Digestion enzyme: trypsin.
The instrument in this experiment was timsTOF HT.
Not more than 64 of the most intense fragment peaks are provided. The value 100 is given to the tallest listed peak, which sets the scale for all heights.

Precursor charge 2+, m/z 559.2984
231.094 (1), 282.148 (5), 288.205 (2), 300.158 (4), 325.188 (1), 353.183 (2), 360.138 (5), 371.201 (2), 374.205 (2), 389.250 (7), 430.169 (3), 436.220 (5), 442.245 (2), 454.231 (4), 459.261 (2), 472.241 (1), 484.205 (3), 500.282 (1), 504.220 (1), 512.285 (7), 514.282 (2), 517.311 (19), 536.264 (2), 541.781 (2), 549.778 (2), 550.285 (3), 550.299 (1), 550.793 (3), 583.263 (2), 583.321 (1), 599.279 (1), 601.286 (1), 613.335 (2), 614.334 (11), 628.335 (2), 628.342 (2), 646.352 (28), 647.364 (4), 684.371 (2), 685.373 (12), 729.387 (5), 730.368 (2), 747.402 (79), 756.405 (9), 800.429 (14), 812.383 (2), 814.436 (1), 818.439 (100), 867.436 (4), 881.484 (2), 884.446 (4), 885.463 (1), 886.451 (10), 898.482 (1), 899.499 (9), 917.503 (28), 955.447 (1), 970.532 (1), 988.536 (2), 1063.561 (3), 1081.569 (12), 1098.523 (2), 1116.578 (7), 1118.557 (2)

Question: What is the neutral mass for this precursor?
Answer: The calculation (m/z − 1.00728) × 2 returns 1116.582 Da.

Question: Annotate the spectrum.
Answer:
288.205 → y2 +IR
389.250 → y3 +T
517.311 → y4 +Q
646.352 → y5 +E
747.402 → y6 +T
374.205 → y6++
818.439 → y7 +A
917.503 → y8 +V
459.261 → y8++
988.536 → y9 +A
300.158 → b3 +EAV
472.241 → b5 +AT
601.286 → b6 +E
500.282 → y4-NH3
628.342 → y5-H2O
729.387 → y6-H2O
730.368 → y6-NH3
800.429 → y7-H2O
899.499 → y8-H2O
970.532 → y9-H2O
282.148 → b3-H2O
353.183 → b4-H2O
454.231 → b5-H2O
583.263 → b6-H2O
812.383 → b8-H2O
550.285 → prec-H2O++
550.793 → prec-NH3++

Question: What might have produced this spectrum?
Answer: EAVATEQTIR
Posterior probability: 0.99
Next best: none

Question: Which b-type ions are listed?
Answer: b3, b5 and b6.

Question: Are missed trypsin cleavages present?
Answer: No missed sites.

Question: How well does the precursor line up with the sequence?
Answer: The theoretical value, m/z 559.2960, yields a relative error of +4.2 ppm.